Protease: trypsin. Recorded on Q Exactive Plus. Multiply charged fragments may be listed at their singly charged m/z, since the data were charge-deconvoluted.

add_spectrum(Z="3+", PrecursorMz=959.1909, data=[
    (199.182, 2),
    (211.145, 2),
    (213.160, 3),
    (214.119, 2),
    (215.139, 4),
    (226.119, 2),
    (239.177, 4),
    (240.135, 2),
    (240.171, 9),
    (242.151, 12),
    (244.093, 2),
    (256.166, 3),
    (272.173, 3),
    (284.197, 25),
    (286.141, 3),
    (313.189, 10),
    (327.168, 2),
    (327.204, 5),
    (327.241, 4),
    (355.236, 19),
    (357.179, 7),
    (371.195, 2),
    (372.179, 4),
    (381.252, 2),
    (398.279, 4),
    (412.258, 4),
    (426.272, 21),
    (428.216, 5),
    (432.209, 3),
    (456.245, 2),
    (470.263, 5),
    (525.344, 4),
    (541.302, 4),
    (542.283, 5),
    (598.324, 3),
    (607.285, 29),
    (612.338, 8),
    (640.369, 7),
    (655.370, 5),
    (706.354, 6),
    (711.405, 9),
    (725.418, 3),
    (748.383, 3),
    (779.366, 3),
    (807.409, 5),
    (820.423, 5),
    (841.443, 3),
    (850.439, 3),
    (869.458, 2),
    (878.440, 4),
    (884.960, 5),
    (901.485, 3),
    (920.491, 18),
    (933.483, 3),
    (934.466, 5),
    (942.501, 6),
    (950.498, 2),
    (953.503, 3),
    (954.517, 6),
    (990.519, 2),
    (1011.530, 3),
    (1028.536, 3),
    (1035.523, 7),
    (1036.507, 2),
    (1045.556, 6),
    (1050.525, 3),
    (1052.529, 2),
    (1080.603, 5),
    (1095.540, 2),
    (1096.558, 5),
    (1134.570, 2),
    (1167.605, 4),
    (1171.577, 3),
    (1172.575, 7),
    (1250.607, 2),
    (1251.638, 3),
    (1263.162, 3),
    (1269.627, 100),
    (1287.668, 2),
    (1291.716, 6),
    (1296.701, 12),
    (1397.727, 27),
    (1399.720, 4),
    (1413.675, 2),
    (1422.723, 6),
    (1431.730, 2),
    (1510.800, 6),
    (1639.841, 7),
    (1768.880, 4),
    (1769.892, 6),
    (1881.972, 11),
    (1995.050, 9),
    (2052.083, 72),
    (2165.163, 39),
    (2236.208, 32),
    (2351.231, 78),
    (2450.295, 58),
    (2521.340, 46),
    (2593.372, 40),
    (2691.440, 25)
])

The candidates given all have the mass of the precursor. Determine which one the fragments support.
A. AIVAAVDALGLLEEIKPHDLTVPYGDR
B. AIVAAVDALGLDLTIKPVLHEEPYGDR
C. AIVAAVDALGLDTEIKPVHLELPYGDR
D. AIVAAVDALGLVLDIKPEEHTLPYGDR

Answer: A, AIVAAVDALGLLEEIKPHDLTVPYGDR. Number of matched b and y ions: 29 for A, 17 for B, 17 for C and 17 for D.

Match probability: 0.99
Fragment assignments: 607.285 [y(5)] | 706.354 [y(6)] | 807.409 [y(7)] | 920.491 [y(8)] | 1035.523 [y(9)] | 1172.575 [y(10)] | 1269.627 [y(11)] | 1397.727 [y(12)] | 1510.800 [y(13)] | 1639.841 [y(14)] | 820.423 [y(14) 2+] | 1768.880 [y(15)] | 884.960 [y(15) 2+] | 1881.972 [y(16)] | 1995.050 [y(17)] | 2052.083 [y(18)] | 2165.163 [y(19)] | 2236.208 [y(20)] | 2351.231 [y(21)] | 2450.295 [y(22)] | 2521.340 [y(23)] | 1296.701 [y(24) 2+] | 2691.440 [y(25)] | 284.197 [b(3)] | 355.236 [b(4)] | 426.272 [b(5)] | 525.344 [b(6)] | 640.369 [b(7)] | 711.405 [b(8)] | 1167.605 [y(21)-NH3 2+] | 327.241 [a(4)] | 398.279 [a(5)] | 213.160 [internal-IV] | 215.139 [internal-LT] | 242.151 [internal-VAA] | 286.141 [internal-AVD] | 357.179 [internal-AAVD] | 372.179 [internal-LEE] | 1769.892 [y(15) 13C]